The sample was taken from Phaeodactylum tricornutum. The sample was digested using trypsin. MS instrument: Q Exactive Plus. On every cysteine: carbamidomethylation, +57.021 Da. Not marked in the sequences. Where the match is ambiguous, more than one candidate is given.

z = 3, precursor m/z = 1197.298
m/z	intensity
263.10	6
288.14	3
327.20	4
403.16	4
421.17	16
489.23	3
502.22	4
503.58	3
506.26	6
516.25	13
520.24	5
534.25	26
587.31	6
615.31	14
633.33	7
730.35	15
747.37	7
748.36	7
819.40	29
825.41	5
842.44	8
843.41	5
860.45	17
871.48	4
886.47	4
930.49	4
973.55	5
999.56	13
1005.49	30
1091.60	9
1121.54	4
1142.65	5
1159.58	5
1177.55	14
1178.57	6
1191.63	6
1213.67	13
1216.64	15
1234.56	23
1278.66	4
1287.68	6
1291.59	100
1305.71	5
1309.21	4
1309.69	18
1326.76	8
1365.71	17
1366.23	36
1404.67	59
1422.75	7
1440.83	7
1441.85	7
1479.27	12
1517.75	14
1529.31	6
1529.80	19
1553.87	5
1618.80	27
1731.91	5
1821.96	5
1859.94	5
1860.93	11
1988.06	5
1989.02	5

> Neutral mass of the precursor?
It comes to 3588.872 Da, via (m/z − 1.00728) × 3.

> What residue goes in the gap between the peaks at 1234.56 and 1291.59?
The gap equals 57.03 and corresponds to glycine (G), which has a residue mass of 57.02.

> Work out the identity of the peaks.
y_14 (1291.59) | y_15 (1404.67) | y_10 (1005.49) | y_8 (819.40) | y_17 (1618.80) | b_5 (534.25) | y_13 (1234.56) | y_28 2+ (1365.71) | b_8 (860.45) | b_4 (421.17) | b_7-NH3 (730.35) | y_12 (1177.55) | b_6-H2O (615.31) | y_16 (1517.75) | b_5-H2O (516.25) | y_30 2+ (1479.27) | y_20 isotope (1860.93) | b_8-H2O (842.44) | y_7 (748.36) | b_7 (747.37) | b_6 (633.33) | p-NH3 3+ (1191.63) | a_5 (506.26) | int. FD (263.10) | b_11 (1159.58) | b_8-NH3 (843.41) | y_20 (1859.94) | b_9 (973.55) | y_18 (1731.91) | y_21 (1988.06) | int. LVN (327.20) | y_20 2+ (930.49) | b_4-H2O (403.16) | b_3-H2O (288.14)

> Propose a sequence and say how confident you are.
GTFDLVNILADLSKDKGAITIIGGGDSVAATEQSGR, 99%